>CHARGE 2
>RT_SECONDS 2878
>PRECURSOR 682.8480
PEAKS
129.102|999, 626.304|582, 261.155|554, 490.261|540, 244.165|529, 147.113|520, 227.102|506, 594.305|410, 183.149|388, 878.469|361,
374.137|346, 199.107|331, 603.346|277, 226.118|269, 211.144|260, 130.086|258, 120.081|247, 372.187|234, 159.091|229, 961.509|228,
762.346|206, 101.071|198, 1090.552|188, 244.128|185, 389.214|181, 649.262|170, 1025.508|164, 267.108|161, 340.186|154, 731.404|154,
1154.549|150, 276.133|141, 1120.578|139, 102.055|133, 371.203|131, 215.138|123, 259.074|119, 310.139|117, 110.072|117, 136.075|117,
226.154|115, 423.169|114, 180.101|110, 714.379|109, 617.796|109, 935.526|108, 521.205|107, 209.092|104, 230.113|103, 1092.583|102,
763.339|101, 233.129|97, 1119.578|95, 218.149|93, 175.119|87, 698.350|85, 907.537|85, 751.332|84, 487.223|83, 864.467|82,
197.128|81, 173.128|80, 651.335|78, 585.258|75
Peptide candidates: {"LPEM(+15.99)FQLTQNK": "99%"}
Formula: C60H97N15O19S
Calculated mass: 1363.6806 Da
Error: +0.6 ppm
Matched intensity: 76%
Measured neutral mass: 1363.681 Da
Annotated peaks:
- 129.10: y1-H2O+
- 626.30: y10++
- 261.16: y2+
- 490.26: y4+
- 147.11: y1+
- 227.10: internal PE
- 594.31: y10-CH4SO++
- 183.15: a2+
- 878.47: y7+
- 374.14: internal PEM(+15.99)
- 199.11: internal PE-CO
- 603.35: y5+
- 211.14: b2+
- 130.09: y1-NH3+
- 120.08: Imm-F
- 372.19: y3-NH3+
- 961.51: y8-CH4SO+
- 762.35: b6+
- 101.07: Imm-Q
- 1090.55: y9-CH4SO+
- 244.13: y2-NH3+
- 389.21: y3+
- 649.26: internal PEM(+15.99)FQ
- 1025.51: y8+
- 340.19: b3+
- 731.40: y6+
- 1154.55: y9+
- 276.13: internal FQ
- 102.06: Imm-E
- 371.20: y3-H2O+
- 215.14: internal LT
- 423.17: internal M(+15.99)FQ
- 714.38: y6-NH3+
- 617.80: y10-NH3++
- 521.21: internal PEM(+15.99)F
- 209.09: internal PE-H2O
- 230.11: internal TQ
- 698.35: b6-CH4SO+
- 487.22: b4+
- 197.13: internal LT-H2O

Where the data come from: Species sampled: Drosophila melanogaster. Digestion protease: trypsin. Precursors were fragmented using HCD; instrument: Q Exactive.